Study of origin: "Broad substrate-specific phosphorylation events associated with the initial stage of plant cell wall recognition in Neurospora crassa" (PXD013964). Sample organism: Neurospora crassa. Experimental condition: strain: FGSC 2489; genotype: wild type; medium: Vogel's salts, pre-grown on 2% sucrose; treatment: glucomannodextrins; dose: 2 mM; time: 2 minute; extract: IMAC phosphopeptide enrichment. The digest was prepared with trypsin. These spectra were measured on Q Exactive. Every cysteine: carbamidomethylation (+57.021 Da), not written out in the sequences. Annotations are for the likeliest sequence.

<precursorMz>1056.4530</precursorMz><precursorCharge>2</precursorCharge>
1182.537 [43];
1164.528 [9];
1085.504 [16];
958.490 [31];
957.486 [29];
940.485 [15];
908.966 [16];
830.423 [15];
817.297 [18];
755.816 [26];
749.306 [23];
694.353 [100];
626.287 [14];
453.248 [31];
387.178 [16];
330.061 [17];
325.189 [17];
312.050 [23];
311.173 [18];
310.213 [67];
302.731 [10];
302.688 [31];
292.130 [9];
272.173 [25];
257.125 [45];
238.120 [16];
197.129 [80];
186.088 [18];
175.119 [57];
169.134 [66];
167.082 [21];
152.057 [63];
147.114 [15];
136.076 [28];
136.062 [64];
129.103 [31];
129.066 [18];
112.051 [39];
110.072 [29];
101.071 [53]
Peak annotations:
y1	147.11
y7	749.31
b2	129.07
b3	257.13
b5	453.25
y1-H2O	129.10
y11-H3PO4	1085.50
y12-H3PO4	1182.54
a2	101.07
Candidates:
1) AGQPVIVS(ph)PPAS(ph)VNGDDNSK - fairly confident
2) AGQPVIVS(ph)PPASVNGDDNS(ph)K - doubtful
The fragments leave the site open.
Formula: C82H136N24O37P2 | Theoretical neutral mass: 2110.8973 Da | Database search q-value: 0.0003 | Taxon: Neurospora crassa | Residues the ladder does not order: A1-G2, P4-V5, I6-V13, N14-S19